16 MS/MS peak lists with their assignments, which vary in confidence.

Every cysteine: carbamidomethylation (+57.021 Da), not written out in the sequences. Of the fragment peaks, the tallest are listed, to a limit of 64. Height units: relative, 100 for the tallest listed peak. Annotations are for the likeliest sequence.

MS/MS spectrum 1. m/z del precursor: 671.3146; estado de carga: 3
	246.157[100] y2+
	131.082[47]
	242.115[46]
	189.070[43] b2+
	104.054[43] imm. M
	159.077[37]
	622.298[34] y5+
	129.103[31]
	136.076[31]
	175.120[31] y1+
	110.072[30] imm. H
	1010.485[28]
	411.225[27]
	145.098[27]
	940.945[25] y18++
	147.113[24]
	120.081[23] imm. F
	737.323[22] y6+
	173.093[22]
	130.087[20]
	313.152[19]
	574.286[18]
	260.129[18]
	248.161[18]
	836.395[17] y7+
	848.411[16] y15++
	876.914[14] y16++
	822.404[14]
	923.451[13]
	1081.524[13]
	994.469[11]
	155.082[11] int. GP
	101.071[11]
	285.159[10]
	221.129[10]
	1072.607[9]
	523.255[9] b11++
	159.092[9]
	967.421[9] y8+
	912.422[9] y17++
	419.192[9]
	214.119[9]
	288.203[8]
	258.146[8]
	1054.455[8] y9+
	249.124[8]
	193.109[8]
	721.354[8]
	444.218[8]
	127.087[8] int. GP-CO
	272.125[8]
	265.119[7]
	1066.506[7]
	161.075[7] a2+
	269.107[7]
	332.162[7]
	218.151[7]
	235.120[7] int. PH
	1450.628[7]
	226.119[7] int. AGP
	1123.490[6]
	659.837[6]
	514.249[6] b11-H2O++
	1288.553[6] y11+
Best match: MGAGPGPRPHSMVDFNDAR (99%)
Mods: none; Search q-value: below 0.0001; Order not fixed by the main ion series: P5-R8, P9-H10, F15-D17

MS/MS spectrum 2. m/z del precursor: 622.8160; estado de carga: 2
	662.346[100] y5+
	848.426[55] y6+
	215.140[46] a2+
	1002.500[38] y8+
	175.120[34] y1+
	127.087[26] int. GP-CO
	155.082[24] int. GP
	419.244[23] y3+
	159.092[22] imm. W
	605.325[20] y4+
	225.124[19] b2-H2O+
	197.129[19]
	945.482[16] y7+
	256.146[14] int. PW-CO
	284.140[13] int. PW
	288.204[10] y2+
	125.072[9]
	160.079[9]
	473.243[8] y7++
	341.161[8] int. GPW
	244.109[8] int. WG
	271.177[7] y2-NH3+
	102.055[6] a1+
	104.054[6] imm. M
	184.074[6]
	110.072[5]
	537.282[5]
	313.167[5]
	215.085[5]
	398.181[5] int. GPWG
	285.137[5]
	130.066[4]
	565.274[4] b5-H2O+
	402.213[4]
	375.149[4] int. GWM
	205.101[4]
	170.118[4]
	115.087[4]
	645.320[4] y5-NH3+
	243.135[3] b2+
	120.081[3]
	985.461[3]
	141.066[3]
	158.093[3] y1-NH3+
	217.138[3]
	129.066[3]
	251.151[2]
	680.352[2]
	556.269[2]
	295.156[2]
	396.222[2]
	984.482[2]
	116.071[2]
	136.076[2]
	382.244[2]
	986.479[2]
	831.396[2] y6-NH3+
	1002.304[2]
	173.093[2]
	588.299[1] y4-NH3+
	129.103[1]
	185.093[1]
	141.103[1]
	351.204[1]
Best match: ELGPWGWMLR (99%)
Mods: none; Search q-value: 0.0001; Order not fixed by the main ion series: E1-L2

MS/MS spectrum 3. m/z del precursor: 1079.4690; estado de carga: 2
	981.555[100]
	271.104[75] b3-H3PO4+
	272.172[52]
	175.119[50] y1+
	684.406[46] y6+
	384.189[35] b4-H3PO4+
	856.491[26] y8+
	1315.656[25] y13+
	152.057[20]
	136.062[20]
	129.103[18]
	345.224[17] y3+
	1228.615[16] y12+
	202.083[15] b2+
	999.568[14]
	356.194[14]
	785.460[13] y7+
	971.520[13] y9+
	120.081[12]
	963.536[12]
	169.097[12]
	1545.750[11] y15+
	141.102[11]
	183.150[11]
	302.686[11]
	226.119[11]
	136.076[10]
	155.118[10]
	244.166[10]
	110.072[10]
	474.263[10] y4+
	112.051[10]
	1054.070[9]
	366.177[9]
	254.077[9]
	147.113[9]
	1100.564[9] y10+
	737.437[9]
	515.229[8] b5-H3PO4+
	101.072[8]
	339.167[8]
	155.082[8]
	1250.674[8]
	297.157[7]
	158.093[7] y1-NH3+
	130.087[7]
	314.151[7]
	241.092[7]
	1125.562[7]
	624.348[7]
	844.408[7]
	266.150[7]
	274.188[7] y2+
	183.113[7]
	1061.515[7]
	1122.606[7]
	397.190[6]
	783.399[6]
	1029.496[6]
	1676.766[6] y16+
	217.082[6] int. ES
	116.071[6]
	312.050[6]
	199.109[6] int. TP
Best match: SNS(ph)IMTESGAEDATPIEAVR (90%) or S(ph)NSIMTESGAEDATPIEAVR (5%)
Same sequence; the site is what is uncertain.
Mods: phosphorylation on S3; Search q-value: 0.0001; Order not fixed by the main ion series: S1-N2, S3-I4, T6-E7, G9-A10, P15-I16

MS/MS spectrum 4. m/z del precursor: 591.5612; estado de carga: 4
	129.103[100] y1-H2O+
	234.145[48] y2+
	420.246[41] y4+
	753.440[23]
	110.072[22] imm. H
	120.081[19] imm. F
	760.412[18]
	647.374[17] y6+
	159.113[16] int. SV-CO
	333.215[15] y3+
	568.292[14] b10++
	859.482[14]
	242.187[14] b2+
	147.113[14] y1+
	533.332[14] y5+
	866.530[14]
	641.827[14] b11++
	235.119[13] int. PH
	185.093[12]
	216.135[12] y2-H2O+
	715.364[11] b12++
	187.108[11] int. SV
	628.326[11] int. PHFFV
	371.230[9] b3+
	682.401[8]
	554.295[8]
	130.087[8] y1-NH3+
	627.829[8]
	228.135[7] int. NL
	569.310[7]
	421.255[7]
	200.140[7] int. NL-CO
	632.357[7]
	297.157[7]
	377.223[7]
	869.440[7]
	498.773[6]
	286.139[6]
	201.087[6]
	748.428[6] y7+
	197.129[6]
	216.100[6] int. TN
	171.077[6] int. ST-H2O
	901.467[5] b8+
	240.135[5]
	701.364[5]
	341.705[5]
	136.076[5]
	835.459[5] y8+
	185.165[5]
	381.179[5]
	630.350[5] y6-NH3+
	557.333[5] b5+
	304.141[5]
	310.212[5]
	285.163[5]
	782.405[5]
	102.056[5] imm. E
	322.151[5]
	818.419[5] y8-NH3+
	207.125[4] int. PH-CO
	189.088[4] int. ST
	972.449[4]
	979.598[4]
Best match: LKESVTENPHFFVSTNLSVSK (99%)
Mods: none; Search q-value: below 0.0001; Order not fixed by the main ion series: L1-K2, S4-V5, T6-N8, P9-H10

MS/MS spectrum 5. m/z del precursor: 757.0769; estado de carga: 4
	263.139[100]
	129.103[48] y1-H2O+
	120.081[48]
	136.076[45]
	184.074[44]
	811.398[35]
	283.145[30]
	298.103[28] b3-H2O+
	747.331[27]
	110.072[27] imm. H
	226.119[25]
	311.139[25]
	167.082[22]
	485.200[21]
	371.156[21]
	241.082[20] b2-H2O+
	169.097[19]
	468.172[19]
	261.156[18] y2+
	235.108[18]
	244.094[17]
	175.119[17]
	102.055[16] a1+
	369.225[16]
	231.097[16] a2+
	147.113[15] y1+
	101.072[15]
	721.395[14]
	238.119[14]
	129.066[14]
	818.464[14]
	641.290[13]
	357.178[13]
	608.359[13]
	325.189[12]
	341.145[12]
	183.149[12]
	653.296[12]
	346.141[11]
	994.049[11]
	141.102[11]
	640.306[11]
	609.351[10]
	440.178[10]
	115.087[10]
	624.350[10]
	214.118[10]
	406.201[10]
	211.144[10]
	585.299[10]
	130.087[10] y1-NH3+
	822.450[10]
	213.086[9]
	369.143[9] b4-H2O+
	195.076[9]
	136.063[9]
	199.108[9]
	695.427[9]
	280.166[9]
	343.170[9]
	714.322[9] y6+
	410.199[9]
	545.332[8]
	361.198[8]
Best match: EEGAEGSTS(ph)PATEALKDITNETHNSDNK (35%) or EEGAEGS(ph)TSPATEALKDITNETHNSDNK (10%) or EEGAEGST(ph)SPATEALKDITNETHNSDNK (5%)
Same sequence; the site is what is uncertain.

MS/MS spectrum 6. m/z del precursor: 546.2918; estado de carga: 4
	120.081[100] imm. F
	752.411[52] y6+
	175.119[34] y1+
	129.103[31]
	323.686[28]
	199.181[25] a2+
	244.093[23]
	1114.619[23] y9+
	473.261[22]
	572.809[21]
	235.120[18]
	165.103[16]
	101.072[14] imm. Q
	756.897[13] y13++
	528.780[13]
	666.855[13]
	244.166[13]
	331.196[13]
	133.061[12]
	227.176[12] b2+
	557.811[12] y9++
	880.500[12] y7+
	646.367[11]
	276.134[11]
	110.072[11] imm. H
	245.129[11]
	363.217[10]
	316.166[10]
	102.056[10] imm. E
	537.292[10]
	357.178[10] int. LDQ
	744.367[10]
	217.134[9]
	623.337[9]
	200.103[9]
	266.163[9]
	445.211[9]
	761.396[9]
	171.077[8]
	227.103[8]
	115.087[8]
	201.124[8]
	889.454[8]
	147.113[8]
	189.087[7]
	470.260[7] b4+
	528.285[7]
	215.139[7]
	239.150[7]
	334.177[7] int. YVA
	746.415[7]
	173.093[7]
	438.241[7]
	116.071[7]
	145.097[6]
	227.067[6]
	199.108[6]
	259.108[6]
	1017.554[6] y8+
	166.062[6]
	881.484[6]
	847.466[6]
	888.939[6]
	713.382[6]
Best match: ILDQISPETAPHKPYVAFR (90%)
Mods: none; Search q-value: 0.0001; Order not fixed by the main ion series: D3-Q4, I5-S6, P7-A10, P14-F18

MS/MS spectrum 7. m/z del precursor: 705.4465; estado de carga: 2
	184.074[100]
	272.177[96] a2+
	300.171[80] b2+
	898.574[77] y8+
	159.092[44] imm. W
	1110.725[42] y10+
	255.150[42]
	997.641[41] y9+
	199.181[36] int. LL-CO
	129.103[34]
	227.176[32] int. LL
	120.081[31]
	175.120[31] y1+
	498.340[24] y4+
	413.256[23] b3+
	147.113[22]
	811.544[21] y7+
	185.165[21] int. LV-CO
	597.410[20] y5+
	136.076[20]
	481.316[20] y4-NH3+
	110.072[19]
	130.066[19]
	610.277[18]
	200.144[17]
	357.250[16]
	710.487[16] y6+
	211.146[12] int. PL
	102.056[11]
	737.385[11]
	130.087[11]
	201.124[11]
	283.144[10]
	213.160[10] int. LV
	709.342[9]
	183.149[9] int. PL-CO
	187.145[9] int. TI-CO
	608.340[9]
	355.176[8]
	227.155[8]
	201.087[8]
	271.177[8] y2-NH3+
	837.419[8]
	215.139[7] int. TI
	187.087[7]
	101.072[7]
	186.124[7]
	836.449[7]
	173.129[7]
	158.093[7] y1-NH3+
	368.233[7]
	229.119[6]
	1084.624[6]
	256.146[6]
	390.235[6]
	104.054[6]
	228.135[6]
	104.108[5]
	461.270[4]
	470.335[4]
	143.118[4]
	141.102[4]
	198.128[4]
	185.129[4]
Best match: WLLVSTIVPLLR (99%)
Mods: none; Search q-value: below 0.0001; Order not fixed by the main ion series: W1-L2, P9-L11

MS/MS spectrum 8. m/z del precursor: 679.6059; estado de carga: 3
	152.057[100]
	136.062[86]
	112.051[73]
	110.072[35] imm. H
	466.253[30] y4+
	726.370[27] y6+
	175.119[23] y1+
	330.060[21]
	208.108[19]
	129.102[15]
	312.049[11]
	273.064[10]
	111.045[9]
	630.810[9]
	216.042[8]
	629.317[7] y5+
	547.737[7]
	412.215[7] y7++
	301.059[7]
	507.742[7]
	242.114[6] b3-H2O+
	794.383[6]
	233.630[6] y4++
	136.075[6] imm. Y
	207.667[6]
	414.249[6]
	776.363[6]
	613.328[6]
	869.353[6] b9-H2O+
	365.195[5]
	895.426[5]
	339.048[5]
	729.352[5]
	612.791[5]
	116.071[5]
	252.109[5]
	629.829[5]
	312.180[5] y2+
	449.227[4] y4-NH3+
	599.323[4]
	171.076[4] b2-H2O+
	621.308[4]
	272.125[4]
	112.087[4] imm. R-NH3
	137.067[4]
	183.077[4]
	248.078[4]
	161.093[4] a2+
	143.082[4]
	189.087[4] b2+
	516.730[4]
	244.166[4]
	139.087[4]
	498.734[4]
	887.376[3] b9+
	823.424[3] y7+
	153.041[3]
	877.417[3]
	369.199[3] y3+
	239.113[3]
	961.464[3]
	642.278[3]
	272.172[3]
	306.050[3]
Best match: STAMHNSGTCS(ph)PPYPGHR (90%)
Mods: phosphorylation on S11; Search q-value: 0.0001; Order not fixed by the main ion series: S1-T2, A3-T9, C10-S11

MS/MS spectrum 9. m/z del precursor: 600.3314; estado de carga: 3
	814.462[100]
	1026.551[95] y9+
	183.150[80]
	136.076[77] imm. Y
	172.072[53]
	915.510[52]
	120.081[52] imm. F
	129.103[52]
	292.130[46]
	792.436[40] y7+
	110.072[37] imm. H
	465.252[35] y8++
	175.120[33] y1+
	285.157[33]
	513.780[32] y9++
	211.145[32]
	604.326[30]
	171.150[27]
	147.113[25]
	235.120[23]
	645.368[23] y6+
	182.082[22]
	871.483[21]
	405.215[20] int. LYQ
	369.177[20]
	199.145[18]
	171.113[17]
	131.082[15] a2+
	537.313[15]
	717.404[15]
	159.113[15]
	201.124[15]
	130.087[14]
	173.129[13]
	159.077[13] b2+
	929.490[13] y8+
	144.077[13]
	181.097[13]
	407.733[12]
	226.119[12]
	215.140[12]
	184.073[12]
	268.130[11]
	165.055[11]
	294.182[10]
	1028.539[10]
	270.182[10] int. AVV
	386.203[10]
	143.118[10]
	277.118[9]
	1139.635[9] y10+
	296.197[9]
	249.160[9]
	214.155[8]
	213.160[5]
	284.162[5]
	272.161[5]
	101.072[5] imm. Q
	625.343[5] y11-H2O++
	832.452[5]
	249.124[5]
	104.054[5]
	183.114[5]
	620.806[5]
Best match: ASPLYQLPHFNSAVVR (90%)
Mods: none; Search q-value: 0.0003; Order not fixed by the main ion series: A1-S2, P3-Q6, N11-V15

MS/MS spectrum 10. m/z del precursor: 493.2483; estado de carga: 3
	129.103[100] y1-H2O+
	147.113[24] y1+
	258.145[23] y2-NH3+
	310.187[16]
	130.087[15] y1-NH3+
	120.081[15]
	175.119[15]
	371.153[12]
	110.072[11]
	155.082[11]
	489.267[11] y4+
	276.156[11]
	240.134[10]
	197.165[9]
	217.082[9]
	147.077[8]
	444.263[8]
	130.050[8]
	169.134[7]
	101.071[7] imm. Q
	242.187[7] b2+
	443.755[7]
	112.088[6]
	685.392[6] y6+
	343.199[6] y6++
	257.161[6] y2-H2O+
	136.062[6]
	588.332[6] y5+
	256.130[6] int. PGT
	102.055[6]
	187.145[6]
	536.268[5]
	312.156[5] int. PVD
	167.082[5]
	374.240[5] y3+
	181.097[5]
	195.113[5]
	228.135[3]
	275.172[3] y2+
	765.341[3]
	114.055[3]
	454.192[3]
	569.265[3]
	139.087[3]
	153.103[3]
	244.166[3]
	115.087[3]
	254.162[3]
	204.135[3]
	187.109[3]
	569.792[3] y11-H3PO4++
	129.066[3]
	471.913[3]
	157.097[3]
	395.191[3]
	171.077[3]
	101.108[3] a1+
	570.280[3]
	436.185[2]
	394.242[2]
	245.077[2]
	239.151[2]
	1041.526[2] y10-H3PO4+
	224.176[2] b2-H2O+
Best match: KLPGTDT(ph)PVDVQK (90%) or KLPGT(ph)DTPVDVQK (5%)
Same sequence; the site is what is uncertain.
Mods: phosphorylation on T7; Order not fixed by the main ion series: K1-L2, P3-T7

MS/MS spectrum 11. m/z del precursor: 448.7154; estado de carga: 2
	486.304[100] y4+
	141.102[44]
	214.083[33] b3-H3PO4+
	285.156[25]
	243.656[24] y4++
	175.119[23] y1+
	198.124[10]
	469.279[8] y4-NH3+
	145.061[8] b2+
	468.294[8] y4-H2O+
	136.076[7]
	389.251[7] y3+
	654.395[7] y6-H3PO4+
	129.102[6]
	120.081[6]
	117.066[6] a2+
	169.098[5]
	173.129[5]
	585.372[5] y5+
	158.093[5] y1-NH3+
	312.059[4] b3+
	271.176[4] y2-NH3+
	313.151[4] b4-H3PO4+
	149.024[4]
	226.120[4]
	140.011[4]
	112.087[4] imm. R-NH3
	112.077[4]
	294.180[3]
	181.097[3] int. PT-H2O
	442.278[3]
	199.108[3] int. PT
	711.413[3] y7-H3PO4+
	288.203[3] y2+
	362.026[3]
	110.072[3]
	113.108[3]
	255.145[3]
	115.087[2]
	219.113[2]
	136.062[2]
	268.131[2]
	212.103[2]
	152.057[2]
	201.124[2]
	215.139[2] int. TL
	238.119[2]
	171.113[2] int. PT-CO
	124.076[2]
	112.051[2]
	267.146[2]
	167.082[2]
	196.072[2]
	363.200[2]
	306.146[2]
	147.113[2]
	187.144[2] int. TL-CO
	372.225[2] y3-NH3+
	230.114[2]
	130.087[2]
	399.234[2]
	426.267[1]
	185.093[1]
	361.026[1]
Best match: SGS(ph)VPTLR (99%)
Mods: phosphorylation on S3; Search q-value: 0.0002; Order not fixed by the main ion series: S1-G2

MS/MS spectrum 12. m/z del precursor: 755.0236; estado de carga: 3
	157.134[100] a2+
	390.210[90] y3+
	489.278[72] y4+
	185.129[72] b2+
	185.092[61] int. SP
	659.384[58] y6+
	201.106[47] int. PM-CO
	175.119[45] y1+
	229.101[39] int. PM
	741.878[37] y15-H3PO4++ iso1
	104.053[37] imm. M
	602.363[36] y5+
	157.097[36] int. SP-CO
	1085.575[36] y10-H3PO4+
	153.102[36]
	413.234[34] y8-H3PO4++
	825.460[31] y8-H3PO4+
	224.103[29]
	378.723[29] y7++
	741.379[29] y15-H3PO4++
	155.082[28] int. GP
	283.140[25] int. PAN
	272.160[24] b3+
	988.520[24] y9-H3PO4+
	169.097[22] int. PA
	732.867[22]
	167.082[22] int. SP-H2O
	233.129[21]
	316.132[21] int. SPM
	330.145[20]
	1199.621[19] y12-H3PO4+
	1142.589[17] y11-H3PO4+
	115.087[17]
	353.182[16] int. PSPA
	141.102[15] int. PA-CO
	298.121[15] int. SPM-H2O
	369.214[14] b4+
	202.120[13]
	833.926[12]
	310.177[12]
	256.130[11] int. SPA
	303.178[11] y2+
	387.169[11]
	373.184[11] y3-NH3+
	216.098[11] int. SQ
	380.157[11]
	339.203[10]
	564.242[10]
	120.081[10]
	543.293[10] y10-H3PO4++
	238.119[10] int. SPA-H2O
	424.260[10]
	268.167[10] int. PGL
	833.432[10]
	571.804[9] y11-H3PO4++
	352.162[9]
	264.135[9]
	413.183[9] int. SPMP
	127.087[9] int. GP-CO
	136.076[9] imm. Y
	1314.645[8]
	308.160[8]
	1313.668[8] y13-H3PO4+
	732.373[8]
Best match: AISPMPSPANGGPYS(ph)PGLVSQR (99%)
Mods: phosphorylation on S15; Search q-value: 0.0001; Order not fixed by the main ion series: A1-I2, M5-S15

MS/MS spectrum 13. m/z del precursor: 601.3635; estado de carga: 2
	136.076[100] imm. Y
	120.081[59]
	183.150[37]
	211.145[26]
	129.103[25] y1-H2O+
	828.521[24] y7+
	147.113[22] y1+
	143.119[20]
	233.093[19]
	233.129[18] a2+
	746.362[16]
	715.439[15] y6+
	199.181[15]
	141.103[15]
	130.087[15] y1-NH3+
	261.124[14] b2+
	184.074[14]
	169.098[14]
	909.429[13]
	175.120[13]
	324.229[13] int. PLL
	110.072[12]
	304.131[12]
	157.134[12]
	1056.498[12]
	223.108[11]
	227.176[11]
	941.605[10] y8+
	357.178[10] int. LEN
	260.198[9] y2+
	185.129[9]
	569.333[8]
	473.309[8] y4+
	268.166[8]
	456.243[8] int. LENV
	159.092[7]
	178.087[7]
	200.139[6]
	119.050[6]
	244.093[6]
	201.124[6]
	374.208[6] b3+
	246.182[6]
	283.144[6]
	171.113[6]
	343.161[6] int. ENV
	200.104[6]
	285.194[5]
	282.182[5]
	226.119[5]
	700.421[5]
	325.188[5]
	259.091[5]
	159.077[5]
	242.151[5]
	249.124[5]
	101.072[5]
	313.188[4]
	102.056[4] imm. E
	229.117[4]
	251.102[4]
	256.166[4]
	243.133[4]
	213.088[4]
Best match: YPLLLENVLK (99%)
Mods: none; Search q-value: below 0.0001; Order not fixed by the main ion series: Y1-P2, L5-E6, N7-V8

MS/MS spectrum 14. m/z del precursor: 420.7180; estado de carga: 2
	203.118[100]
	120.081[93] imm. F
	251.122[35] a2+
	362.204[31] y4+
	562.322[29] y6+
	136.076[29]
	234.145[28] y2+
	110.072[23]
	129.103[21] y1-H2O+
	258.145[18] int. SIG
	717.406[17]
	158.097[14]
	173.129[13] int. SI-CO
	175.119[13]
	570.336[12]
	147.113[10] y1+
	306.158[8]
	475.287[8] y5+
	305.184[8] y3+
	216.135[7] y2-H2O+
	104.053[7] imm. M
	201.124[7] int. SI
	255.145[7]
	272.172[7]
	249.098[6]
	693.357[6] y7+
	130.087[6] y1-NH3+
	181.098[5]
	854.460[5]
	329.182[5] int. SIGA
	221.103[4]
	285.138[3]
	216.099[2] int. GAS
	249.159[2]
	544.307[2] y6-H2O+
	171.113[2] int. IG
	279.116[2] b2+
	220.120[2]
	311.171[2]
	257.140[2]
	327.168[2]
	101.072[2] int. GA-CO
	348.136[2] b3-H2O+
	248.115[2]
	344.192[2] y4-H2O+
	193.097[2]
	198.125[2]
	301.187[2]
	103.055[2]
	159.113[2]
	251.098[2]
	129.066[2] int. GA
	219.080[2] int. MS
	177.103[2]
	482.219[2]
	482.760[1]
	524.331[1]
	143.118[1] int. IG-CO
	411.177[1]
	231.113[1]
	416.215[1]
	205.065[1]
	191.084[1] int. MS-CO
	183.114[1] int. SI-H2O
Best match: FMSIGASK (99%)
Mods: none; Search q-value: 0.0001; Order not fixed by the main ion series: none

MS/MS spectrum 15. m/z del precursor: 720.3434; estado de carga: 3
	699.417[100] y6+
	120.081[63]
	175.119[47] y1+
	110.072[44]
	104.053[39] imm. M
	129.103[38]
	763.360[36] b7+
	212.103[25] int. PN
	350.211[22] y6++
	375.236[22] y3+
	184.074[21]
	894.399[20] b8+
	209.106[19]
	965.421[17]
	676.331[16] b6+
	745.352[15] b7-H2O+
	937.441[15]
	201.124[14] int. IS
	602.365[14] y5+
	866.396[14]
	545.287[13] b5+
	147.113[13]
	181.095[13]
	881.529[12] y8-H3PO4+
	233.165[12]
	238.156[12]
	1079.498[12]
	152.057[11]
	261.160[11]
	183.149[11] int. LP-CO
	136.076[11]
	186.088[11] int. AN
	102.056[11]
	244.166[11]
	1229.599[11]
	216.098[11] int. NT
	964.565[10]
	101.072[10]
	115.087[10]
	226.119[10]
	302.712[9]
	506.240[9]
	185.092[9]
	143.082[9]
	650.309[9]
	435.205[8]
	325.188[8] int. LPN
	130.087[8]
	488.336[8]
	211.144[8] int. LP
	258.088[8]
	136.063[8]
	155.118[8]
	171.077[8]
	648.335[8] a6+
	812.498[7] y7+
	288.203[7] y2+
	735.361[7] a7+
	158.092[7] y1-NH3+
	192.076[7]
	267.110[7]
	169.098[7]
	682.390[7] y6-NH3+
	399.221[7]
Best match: RSMLGMSMANTS(ph)LPNISLR (90%) or RSMLGMSMANT(ph)SLPNISLR (10%)
Same sequence; the site is what is uncertain.
Mods: phosphorylation on S12; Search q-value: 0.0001; Order not fixed by the main ion series: R1-G5, A9-S12, N15-I16

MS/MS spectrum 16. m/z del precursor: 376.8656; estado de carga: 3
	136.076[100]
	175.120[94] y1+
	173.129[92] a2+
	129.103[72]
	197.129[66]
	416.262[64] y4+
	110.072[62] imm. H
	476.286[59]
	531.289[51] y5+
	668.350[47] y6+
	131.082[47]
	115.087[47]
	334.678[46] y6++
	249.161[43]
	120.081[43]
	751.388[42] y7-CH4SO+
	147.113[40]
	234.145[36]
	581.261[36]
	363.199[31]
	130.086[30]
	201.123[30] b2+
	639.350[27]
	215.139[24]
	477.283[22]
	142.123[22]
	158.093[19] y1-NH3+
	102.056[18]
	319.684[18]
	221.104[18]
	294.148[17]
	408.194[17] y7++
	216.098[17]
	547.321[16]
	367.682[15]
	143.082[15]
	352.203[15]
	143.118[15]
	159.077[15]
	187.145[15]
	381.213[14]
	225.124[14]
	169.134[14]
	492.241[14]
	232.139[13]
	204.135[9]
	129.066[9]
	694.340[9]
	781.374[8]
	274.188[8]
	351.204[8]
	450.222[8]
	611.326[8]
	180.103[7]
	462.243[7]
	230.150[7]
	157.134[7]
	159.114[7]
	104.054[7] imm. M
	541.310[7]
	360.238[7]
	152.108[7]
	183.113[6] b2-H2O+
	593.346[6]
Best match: ISLM(ox)HDGLAR (99%)
Mods: oxidation on M4; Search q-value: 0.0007; Order not fixed by the main ion series: I1-S2, G7-A9

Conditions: The sample under study is from Neurospora crassa. Proteins were digested with trypsin. Acquired on Q Exactive.